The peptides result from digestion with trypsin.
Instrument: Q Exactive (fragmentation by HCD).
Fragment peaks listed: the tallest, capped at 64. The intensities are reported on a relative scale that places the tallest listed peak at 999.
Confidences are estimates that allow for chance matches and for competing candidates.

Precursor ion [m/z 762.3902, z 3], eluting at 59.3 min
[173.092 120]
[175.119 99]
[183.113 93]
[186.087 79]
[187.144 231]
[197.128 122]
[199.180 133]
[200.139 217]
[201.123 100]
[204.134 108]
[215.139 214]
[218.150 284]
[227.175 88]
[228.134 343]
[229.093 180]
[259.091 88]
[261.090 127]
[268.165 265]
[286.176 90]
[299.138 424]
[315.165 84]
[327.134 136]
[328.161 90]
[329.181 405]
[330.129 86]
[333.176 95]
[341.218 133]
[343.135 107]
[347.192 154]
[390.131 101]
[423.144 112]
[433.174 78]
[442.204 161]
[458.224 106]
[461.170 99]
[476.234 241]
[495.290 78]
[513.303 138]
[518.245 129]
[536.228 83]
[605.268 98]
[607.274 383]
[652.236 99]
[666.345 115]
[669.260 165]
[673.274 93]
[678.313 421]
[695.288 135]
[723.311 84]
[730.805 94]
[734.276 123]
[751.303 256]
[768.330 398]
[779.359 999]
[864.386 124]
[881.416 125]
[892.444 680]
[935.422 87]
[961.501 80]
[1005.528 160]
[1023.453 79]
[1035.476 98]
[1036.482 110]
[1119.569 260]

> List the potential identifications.
YYNNNVIATLNLLTAMEEAK
Certainty: 0.99

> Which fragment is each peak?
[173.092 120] [internal AT]
[175.119 99] [unassigned]
[183.113 93] [unassigned]
[186.087 79] [unassigned]
[187.144 231] [internal TL-28]
[197.128 122] [internal TL-18]
[199.180 133] [internal LL-28]
[200.139 217] [y2-18]
[201.123 100] [y2-17]
[204.134 108] [unassigned]
[215.139 214] [internal TL]
[218.150 284] [y2]
[227.175 88] [internal LL]
[228.134 343] [internal LN]
[229.093 180] [internal NN]
[259.091 88] [internal EE]
[261.090 127] [internal ME]
[268.165 265] [internal IAT-18]
[286.176 90] [internal IAT]
[299.138 424] [a2]
[315.165 84] [unassigned]
[327.134 136] [b2]
[328.161 90] [internal NNV]
[329.181 405] [y3-18]
[330.129 86] [internal EEA]
[333.176 95] [unassigned]
[341.218 133] [internal LNL]
[343.135 107] [internal NNN]
[347.192 154] [y3]
[390.131 101] [internal MEE]
[423.144 112] [unassigned]
[433.174 78] [internal TAME]
[442.204 161] [internal NNNV]
[458.224 106] [y4-18]
[461.170 99] [internal AMEE]
[476.234 241] [y4]
[495.290 78] [unassigned]
[513.303 138] [unassigned]
[518.245 129] [unassigned]
[536.228 83] [unassigned]
[605.268 98] [unassigned]
[607.274 383] [y5]
[652.236 99] [b5-17]
[666.345 115] [unassigned]
[669.260 165] [b5]
[673.274 93] [unassigned]
[678.313 421] [y6]
[695.288 135] [unassigned]
[723.311 84] [unassigned]
[730.805 94] [unassigned]
[734.276 123] [unassigned]
[751.303 256] [b6-17]
[768.330 398] [b6]
[779.359 999] [y7]
[864.386 124] [b7-17]
[881.416 125] [b7]
[892.444 680] [y8]
[935.422 87] [b8-17]
[961.501 80] [unassigned]
[1005.528 160] [y9]
[1023.453 79] [unassigned]
[1035.476 98] [unassigned]
[1036.482 110] [unassigned]
[1119.569 260] [y10]

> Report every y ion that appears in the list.
y2, y3, y4, y5, y6, y7, y8, y9 and y10.

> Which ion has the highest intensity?
The peak at m/z 779.359 comes from y7, that is, the last 7 residues (TAMEEAK), charge 1+.

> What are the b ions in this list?
b2, b5, b6 and b7.